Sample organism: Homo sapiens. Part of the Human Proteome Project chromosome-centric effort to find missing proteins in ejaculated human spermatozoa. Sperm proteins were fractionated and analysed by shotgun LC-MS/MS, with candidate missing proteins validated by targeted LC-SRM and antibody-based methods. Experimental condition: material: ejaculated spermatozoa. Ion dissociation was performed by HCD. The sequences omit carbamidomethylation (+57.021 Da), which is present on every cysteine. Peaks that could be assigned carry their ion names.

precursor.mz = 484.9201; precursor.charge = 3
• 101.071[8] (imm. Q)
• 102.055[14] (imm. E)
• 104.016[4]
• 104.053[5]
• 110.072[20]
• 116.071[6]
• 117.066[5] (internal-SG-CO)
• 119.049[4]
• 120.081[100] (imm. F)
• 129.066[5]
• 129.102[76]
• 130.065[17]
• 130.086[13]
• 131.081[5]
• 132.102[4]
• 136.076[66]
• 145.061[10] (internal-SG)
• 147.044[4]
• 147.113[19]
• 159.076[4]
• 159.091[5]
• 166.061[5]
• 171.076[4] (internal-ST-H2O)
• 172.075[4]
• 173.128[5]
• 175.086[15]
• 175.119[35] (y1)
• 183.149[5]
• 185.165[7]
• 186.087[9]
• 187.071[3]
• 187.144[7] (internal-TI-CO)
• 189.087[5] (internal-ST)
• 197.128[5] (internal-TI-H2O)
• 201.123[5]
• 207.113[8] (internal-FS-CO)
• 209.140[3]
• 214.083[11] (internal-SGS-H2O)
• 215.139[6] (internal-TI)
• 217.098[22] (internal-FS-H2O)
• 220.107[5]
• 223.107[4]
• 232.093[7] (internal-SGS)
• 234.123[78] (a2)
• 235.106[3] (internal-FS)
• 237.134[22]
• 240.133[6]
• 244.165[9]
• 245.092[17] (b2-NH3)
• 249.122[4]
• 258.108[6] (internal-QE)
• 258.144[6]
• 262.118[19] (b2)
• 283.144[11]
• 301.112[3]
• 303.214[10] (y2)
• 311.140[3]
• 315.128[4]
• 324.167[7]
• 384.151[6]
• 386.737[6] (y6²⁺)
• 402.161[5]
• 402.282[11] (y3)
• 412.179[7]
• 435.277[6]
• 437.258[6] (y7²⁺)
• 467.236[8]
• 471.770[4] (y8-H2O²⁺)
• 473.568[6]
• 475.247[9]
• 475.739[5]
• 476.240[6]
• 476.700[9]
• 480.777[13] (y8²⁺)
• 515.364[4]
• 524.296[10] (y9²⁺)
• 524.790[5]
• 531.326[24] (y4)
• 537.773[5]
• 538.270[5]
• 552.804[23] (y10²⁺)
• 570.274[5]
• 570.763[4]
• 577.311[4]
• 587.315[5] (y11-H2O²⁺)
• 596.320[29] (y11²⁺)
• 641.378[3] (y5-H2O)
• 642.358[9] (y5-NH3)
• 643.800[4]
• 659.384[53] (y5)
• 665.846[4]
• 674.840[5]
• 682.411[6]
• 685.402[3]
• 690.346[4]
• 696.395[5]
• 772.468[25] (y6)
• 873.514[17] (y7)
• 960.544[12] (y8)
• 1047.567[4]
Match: NFSGSSTIQEVKR
Chance of being right: 99%
Elemental formula: C61H101N19O22 | Monoisotopic mass: 1451.7369 Da | Cleavages seen: 11 of 12 | Observed mass: 1451.738 Da | Residues whose order the peaks leave open: N1-F2